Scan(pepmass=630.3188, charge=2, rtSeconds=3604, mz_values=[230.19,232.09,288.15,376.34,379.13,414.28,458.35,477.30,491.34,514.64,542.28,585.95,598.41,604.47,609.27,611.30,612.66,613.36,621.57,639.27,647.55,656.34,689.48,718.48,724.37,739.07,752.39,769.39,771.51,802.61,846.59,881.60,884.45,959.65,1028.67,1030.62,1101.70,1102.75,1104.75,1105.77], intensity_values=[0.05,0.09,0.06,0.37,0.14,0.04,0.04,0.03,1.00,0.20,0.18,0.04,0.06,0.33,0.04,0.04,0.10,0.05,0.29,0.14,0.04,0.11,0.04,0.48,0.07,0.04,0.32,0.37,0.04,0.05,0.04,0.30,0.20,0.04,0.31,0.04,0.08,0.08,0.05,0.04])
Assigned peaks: {"b2": 232.09, "y1": 376.34, "b3": 379.13, "y2": 491.34, "b4": 542.28, "y7-H2O++": 585.95, "y3": 604.47, "parent-H2O++": 621.57, "b5-NH3": 639.27, "b5": 656.34, "y4": 718.48, "b6-NH3": 752.39, "b6": 769.39, "y5": 881.60, "b7": 884.45, "y6": 1028.67}
Candidates, best first:
1. AC(+57.02)FYNLDK(+229.16) - 0.99
PTMs: carbamidomethylation on C2 and a TMT 6/10/11-plex tag on K8; Calculated monoisotopic mass: 1258.6219 Da; Mass error: +0.9 ppm; Share of listed intensity explained: 77%; Bonds covered: 6 of 7; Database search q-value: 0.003; Organism: Homo sapiens; Measured neutral mass: 1258.623 Da; Order not shown by the fragments: A1-C2

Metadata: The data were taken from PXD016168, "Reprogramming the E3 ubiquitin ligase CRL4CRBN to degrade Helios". This sample is of Homo sapiens origin. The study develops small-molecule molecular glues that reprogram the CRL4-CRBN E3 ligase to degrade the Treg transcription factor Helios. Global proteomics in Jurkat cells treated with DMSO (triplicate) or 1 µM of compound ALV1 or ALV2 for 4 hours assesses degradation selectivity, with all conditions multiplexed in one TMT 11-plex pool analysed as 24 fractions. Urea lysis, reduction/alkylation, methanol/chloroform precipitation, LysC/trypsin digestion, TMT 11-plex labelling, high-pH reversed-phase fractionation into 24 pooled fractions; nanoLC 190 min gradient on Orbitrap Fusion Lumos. Sample conditions: run type: fraction series; strain: Jurkat; material: cells; health: T-cell acute lymphoblastic leukemia cell line; time: 4 hours; tmt channels: vehicle (DMSO) x3, ALV1 1 µM, ALV2 1 µM; fraction: 17. Proteins were digested with trypsin. MS instrument: Orbitrap Fusion Lumos | fragmentation: CID. Fragment m/z values are accurate only to about 0.5.